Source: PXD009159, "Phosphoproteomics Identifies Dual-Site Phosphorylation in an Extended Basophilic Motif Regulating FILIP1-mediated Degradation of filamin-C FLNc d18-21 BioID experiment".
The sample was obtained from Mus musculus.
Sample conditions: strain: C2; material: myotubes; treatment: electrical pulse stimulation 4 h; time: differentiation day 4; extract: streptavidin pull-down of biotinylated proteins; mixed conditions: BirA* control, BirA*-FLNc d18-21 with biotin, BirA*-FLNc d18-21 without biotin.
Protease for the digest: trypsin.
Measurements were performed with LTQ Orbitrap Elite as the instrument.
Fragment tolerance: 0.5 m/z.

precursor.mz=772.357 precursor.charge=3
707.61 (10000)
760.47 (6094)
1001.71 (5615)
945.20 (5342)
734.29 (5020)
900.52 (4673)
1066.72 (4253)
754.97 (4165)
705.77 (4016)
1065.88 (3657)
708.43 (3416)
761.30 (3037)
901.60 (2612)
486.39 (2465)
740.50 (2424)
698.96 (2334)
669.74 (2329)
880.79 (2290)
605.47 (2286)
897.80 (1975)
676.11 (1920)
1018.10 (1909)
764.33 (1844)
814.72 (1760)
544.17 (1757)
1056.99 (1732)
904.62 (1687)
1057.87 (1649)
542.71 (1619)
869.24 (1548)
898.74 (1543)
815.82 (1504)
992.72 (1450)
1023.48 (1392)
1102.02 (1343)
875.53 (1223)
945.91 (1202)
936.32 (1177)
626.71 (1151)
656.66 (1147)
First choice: IAELEEER[Label:13C(6)15N(4)]SQGSTSNSDWMK[Label:13C(6)15N(2)] [0.90]
Molecular formula: C82[13C]12H149N21[15N]6O38S
Theoretical neutral mass: 2314.0502 Da
Explained intensity: 19%
Backbone bonds with an ion: 7 of 19
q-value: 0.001
Source protein: Microtubule-associated protein 1B (Map1b, P14873)
Residues: 328-347
Protein's organism: Mus musculus
Measured neutral mass: 2314.049 Da
Order taken from the database: I1-A2, E6-G11, S12-T13, N15-K20
Fragment assignments:
707.61 (10000) ?
760.47 (6094) ?
1001.71 (5615) y17(2+)
945.20 (5342) y16(2+)
734.29 (5020) ?
900.52 (4673) ?
1066.72 (4253) ?
754.97 (4165) ?
705.77 (4016) ?
1065.88 (3657) y18(2+)
708.43 (3416) ?
761.30 (3037) ?
901.60 (2612) ?
486.39 (2465) ?
740.50 (2424) ?
698.96 (2334) ?
669.74 (2329) ?
880.79 (2290) y15(2+)
605.47 (2286) ?
897.80 (1975) ?
676.11 (1920) ?
1018.10 (1909) ?
764.33 (1844) b14(2+)
814.72 (1760) ?
544.17 (1757) ?
1056.99 (1732) ?
904.62 (1687) ?
1057.87 (1649) ?
542.71 (1619) ?
869.24 (1548) ?
898.74 (1543) ?
815.82 (1504) ?
992.72 (1450) ?
1023.48 (1392) ?
1102.02 (1343) ?
875.53 (1223) y7
945.91 (1202) ?
936.32 (1177) ?
626.71 (1151) b11(2+)
656.66 (1147) ?